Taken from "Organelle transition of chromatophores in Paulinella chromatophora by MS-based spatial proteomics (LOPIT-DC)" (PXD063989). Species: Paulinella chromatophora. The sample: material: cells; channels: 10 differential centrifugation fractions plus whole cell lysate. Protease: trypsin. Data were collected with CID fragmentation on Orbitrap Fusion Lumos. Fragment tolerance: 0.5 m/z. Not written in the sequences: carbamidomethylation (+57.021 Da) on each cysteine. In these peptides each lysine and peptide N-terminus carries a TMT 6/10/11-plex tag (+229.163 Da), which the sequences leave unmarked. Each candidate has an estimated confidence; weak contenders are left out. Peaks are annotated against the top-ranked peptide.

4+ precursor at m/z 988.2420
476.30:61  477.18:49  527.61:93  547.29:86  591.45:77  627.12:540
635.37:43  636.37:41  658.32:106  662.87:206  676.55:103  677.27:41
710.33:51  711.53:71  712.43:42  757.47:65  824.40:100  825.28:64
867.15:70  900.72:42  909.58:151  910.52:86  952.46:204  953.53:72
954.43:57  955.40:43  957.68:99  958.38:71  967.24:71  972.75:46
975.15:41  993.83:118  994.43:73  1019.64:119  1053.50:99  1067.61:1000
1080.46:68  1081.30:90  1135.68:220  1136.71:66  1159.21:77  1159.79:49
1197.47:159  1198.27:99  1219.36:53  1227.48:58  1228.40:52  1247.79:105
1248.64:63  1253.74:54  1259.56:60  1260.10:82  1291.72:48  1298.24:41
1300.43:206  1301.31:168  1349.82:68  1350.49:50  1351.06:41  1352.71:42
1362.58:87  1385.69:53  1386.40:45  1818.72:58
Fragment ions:
476.30	y(4)
547.29	y(5) +A
710.33	y(6) +Y
824.40	y(7) +N
952.46	y(9) +GA
1080.46	y(10) +Q
1227.48	y(11) +M(+15.99)
909.58	y(16)^2+
1300.43	y(20)^2+
1349.82	y(21)^2+ +V
658.32	b(4)
757.47	b(5) +V
1053.50	b(9)
627.12	b(11)^2+ +QA
676.55	b(12)^2+ +V
993.83	b(15)^2+ +YNK
1197.47	b(18)^2+ +FPY
1247.79	b(19)^2+ +T
1298.24	b(20)^2+ +T
1362.58	b(21)^2+ +Q
825.28	y(7) 13C
953.53	y(9) 13C
1228.40	y(11) 13C
Peptide matches: {"ADELVN(-17.03)GAAQAVYNKFPYTTQM(+15.99)QGANYASDVR": "leaning, 65%", "something unlisted": "doubtful, 35%"}
Observed mass: 3948.939 Da